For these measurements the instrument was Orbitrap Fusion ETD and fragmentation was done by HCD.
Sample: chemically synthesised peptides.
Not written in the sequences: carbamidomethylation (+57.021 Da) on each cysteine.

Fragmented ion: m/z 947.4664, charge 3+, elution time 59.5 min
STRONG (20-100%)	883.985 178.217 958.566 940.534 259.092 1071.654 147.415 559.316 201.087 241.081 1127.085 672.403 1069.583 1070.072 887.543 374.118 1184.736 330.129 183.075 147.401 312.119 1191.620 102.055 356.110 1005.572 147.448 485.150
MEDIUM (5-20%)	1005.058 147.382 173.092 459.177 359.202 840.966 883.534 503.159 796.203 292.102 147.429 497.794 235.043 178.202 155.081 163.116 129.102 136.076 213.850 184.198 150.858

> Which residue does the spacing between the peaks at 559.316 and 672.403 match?
The residue mass of leucine or isoleucine (L/I) is 113.084, which matches the gap of 113.087.

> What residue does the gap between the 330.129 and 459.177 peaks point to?
The gap equals 129.048 and corresponds to glutamate (E), which has a residue mass of 129.043.

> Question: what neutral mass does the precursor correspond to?
Computed: 2839.377 Da. Method: (m/z − 1.00728) × 3.

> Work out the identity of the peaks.
359.20 = y3+, 559.32 = y5+, 672.40 = y6+, 887.54 = y8+, 958.57 = y9+, 1071.65 = y10+, 1184.74 = y11+, 883.99 = y16++, 940.53 = y17++, 1005.06 = y18++, 1069.58 = y19++, 1127.09 = y20++, 1191.62 = y21++, 201.09 = b2+, 330.13 = b3+, 459.18 = b4+, 183.08 = b2-H2O+, 312.12 = b3-H2O+, 102.06 = a1+, 173.09 = a2+, 241.08 = int. EE-H2O, 259.09 = int. EE, 356.11 = int. EED-H2O, 374.12 = int. EED, 503.16 = int. EEED, 136.08 = imm Y, 1005.57 = y18++ iso1, 1070.07 = y19++ iso1

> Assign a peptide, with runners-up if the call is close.
EAEEEDEELSNFAYLLASKLSLSPR
Certainty: 99%

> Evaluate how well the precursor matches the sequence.
+0.4 ppm, based on a calculated m/z of 947.4661.

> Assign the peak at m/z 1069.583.
The ion at m/z 1069.583 is y19++, corresponding to the last 19 residues (EELSNFAYLLASKLSLSPR), charge 2+.

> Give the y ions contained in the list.
y3, y5, y6, y8, y9, y10, y11, y16, y17, y18, y19, y20 and y21.